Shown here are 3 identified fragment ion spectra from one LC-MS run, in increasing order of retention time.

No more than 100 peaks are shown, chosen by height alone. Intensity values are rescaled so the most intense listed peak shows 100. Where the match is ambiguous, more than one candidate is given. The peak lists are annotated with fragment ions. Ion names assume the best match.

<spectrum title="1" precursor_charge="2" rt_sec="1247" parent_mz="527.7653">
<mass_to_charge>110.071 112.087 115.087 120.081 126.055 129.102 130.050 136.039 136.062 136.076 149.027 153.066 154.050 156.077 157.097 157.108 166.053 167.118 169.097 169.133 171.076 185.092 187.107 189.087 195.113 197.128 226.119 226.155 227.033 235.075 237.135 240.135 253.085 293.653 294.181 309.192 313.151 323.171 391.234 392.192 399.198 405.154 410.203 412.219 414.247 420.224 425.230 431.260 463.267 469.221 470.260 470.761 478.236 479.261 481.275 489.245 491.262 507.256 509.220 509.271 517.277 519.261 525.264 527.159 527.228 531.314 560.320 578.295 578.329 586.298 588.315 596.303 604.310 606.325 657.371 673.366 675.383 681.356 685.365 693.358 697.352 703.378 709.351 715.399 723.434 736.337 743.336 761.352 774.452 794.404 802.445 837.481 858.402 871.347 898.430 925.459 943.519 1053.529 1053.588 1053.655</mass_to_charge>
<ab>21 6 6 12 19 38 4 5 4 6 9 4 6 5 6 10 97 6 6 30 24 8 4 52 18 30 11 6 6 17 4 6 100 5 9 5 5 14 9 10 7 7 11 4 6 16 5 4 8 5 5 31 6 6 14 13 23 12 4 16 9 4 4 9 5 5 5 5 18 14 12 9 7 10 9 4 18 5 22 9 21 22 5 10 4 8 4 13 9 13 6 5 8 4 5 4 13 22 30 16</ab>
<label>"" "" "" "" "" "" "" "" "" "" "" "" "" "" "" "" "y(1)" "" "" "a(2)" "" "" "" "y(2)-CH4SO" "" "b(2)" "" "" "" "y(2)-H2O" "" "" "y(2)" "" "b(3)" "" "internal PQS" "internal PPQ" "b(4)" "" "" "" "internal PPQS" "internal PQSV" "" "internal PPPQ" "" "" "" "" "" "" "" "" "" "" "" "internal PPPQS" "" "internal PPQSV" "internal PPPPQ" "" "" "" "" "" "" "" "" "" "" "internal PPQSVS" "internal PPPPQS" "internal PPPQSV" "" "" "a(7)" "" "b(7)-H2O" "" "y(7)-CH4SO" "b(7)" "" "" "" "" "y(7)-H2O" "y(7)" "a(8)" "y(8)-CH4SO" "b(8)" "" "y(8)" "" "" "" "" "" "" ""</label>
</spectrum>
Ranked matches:
  VPPPPQSVSM(+15.99) | 0.99
Cleavages seen: 6 of 9; Protein match: SHC-transforming protein 1 (SHC1, P29353); Observed mass: 1053.516 Da

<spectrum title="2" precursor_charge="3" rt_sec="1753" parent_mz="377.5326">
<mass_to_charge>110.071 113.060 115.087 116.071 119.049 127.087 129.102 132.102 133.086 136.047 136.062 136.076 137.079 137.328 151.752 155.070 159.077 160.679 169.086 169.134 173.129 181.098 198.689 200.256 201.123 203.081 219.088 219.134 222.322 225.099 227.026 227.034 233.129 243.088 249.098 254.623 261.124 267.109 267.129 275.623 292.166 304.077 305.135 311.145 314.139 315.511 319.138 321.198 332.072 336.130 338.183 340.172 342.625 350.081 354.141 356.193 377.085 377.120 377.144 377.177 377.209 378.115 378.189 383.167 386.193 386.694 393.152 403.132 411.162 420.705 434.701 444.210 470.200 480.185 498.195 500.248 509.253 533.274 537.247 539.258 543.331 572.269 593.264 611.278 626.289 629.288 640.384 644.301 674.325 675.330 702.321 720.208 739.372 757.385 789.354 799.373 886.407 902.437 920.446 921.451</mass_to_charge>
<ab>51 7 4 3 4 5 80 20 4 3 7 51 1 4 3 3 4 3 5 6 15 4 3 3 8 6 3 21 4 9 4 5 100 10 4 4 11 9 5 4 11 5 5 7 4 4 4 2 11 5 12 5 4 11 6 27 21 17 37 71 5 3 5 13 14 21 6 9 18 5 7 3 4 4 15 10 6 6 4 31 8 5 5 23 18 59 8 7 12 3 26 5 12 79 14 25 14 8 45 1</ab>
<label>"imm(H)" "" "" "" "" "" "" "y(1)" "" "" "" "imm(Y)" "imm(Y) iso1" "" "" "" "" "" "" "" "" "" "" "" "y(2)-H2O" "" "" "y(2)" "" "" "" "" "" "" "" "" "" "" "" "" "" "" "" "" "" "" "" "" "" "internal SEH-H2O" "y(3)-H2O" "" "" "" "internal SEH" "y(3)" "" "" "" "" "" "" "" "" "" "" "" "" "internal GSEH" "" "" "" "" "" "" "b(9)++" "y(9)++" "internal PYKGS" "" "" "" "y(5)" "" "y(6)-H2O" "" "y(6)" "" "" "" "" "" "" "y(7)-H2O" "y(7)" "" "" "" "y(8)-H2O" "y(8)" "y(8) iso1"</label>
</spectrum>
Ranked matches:
  LPYKGSEHSL | 0.99
Cleavages seen: 8 of 9; Protein match: Carbonic anhydrase 4 (CA4, P22748); Observed mass: 1129.576 Da

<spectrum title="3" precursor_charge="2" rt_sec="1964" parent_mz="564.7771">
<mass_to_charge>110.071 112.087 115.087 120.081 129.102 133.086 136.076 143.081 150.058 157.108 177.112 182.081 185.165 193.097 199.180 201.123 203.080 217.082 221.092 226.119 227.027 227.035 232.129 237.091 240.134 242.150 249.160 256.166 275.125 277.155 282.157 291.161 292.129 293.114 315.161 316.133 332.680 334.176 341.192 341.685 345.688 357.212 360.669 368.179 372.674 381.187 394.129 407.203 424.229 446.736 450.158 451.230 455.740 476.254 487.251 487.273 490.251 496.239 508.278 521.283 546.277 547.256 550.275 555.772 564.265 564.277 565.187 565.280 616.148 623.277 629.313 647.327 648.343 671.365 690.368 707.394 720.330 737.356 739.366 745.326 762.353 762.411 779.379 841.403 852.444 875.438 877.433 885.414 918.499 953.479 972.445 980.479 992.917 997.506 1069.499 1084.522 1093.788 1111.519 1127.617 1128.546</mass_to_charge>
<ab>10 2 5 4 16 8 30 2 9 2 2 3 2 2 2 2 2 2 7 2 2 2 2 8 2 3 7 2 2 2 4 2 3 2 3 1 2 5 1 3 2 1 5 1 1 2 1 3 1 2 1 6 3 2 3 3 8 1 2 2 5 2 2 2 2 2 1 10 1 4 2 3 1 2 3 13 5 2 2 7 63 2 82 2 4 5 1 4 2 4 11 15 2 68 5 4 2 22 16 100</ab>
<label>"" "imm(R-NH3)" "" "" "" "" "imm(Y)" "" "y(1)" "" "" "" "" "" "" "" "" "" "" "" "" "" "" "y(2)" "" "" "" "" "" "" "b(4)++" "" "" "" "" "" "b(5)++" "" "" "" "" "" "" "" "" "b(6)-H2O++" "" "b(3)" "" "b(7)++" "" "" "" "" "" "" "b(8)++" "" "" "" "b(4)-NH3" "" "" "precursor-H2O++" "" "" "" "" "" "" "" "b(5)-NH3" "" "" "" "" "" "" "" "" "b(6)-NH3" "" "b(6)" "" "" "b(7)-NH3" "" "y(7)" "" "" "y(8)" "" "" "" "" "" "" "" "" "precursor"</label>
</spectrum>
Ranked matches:
  RSYRTDISM | 0.99
Cleavages seen: 8 of 8; Protein match: Polymeric immunoglobulin receptor (PIGR, P01833); Observed mass: 1127.540 Da

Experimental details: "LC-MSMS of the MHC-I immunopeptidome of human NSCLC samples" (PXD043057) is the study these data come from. Source organism: Homo sapiens. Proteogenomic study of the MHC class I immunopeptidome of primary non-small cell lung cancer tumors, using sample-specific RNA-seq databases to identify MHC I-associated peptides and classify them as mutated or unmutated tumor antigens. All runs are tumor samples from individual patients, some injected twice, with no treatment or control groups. No protease step here; the peptides were measured undigested. Instrument for these spectra: orbitrap.